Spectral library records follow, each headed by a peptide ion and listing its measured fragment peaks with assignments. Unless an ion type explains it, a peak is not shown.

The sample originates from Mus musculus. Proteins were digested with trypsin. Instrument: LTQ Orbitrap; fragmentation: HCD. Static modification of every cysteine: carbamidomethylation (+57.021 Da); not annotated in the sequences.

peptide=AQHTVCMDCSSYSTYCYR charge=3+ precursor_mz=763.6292
110.071 0.361 [imm. H]
133.043 0.254 [imm. C(cam)]
136.076 1.000 [imm. Y]
158.093 0.077 [y1-NH3]
175.119 0.392 [y1]
337.161 0.081 [b3]
338.184 0.090 [y2]
407.106 0.081 [int(CMD)]
519.268 0.072 [b5-H2O]
661.276 0.324 [y4]
697.307 0.102 [b6]
849.359 0.648 [y6]
943.372 0.102 [b8]
1012.417 0.395 [y7]
1099.447 0.134 [y8]
1186.487 0.096 [y9]
Est. probability: 0.99